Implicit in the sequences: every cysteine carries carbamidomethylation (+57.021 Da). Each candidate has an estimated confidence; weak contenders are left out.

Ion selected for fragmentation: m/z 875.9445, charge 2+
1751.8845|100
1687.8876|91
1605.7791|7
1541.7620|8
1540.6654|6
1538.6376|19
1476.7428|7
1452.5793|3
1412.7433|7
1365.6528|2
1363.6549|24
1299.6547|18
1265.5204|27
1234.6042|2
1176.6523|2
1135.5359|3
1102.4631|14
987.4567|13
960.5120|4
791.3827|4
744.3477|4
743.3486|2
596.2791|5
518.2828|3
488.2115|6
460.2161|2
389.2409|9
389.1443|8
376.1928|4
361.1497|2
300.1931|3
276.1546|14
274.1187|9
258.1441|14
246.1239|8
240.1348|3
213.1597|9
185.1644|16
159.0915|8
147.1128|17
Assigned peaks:
147.1128 y1
258.1441 y2-H2O
276.1546 y2
361.1497 a3
389.1443 b3
389.2409 y3
460.2161 a4
488.2115 b4
518.2828 y4
791.3827 b6
960.5120 y8
Call: [Gln->pyro-Glu]-QNYVFRPVM[Oxidation]VEIEK [0.99]
Formula: C80H123N19O23S; Explained intensity: 16%; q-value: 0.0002; Source protein: DNA repair protein brc-2 (brc-2, G5EG86); Location: 343-356; Organism: Caenorhabditis elegans; Residues the ladder does not order: Q1-Y3, F5-R6, P7-V10

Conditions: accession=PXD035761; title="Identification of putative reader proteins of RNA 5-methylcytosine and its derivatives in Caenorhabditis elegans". Organism(s): Caenorhabditis elegans. RNA pulldown study to find proteins that read 5-methylcytosine (m5C) and its oxidised derivatives (hm5C, hm5Cm, f5C) in C. elegans. Biotinylated RNA baits carrying modified cytosines in single-strand, double-strand and loop contexts were incubated with whole-worm lysates from gravid adults, with beads-only and unmodified-C baits as controls, in biological triplicate. Recorded for this sample: material: whole worm lysate, RNA bait pulldown; time: gravid adult; medium: NGM plates with E. coli HB101. Digestion of the proteins employed trypsin. The mass spectrometer was Q Exactive. These are deconvoluted peaks, so an ion of higher charge, the precursor included, can appear at its 1+ m/z.